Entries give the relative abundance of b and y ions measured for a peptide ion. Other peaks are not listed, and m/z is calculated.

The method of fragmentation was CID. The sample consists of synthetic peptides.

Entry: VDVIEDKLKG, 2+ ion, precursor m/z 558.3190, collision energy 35
204.134 4 y2
215.103 9 b2
314.171 17 b3
317.218 4 y3
345.195 2 y6^2
400.213 3 b7^2
401.737 5 y7^2
427.255 8 b4
445.313 14 y4
451.271 53 y8^2
456.755 7 b8^2
508.785 20 y9^2
520.803 100 b9^2
671.325 11 b6
689.383 39 y6
799.420 5 b7
802.467 31 y7
901.535 14 y8
912.504 18 b8
1016.562 3 y9

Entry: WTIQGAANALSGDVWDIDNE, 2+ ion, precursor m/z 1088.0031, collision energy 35
377.130 9 y3
401.218 3 b3
490.214 4 y4
529.277 6 b4
586.298 3 b5
605.241 15 y5
657.336 4 b6
728.373 12 b7
791.321 36 y6
842.416 11 b8
890.389 16 y7
913.453 31 b9
1005.416 23 y8
1026.537 76 b10
1062.438 35 y9
1113.569 17 b11
1149.469 100 y10
1170.590 5 b12
1262.554 34 y11
1285.617 20 b13
1333.591 14 y12
1384.686 37 b14
1447.634 16 y13
1518.671 13 y14
1570.765 27 b15
1589.708 3 y15
1646.729 8 y16
1685.792 10 b16
1774.788 6 y17
1798.876 27 b17
1913.903 8 b18

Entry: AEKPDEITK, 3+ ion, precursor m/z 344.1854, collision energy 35
147.113 4 y1
181.126 2 y3^2
201.087 17 b2
213.621 1 b4^2
245.647 1 y4^2
248.160 15 y2
271.134 8 b5^2
303.161 2 y5^2
329.182 9 b3
335.656 17 b6^2
361.245 14 y3
392.198 2 b7^2
415.735 100 y7^2
442.722 4 b8^2
480.256 41 y8^2
490.287 5 y4
541.262 1 b5
670.304 6 b6
702.367 7 y6